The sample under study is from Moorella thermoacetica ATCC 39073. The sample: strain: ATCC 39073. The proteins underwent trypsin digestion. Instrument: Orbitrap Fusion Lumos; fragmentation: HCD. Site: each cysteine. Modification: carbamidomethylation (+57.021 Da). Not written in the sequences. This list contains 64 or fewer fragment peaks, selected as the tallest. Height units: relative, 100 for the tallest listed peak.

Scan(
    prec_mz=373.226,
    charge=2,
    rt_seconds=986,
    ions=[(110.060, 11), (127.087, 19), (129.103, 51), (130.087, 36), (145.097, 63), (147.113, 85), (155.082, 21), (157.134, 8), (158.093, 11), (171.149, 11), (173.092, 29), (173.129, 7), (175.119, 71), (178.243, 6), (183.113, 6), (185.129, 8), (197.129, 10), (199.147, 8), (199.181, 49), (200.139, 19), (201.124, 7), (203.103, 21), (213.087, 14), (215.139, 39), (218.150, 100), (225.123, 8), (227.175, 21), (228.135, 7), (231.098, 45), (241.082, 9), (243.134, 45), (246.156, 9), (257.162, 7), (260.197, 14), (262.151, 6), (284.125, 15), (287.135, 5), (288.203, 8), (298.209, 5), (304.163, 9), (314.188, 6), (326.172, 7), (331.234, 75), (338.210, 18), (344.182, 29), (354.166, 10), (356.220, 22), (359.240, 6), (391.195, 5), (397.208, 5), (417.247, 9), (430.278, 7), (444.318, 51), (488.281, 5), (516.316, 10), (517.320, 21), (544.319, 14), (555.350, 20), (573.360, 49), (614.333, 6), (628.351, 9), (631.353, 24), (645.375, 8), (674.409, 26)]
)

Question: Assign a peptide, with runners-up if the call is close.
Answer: ATEILAK
ID confidence: high, 99%
Other possibilities: none found

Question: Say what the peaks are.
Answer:
218.150,y2
147.113,y1
331.234,y3
145.097,a2
444.318,y4
129.103,y1-H2O
199.181,int. IL-CO
573.360,y5
231.098,int. TE
243.134,int. EI
215.139,int. EI-CO
130.087,y1-NH3
344.182,int. TEI
173.092,b2
674.409,y6
356.220,int. EIL
155.082,b2-H2O
203.103,int. TE-CO
227.175,int. IL
555.350,y5-H2O
200.139,y2-H2O
338.210,int. EIL-H2O
284.125,b3-H2O
213.087,int. TE-H2O
157.134,int. LA-CO
225.123,int. EI-H2O
185.129,int. LA
201.124,y2-NH3
326.172,int. TEI-H2O
397.208,b4-H2O
Looks chimeric with: LSNALAR/2 at m/z 372.72, with y1 175.119, y2 246.156, y3 359.240, y4 430.278, y5 544.319, y6 631.353